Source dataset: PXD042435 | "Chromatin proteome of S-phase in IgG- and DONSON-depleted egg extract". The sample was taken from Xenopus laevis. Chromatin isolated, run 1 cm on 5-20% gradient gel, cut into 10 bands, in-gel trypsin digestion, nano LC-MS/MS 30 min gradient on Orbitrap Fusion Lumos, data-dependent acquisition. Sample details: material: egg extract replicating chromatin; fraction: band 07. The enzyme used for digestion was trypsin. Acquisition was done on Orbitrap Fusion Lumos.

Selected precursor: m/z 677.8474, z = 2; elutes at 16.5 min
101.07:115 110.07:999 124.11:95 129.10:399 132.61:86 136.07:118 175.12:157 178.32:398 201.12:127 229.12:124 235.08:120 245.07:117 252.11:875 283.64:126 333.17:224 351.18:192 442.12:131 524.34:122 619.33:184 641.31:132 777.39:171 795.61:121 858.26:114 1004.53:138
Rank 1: HNVNLSAPIM[+15.9949]SR
Confidence in the match: very high
Next best: nothing close
Modifications: oxidation on M10 | Error: -1.5 ppm | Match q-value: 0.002
Peak assignments:
110.07 → immonium H
175.12 → y1
201.12 → internal LS
235.08 → b2-NH3
252.11 → b2
333.17 → b6++
351.18 → b3
619.33 → y5
777.39 → y7
1004.53 → y9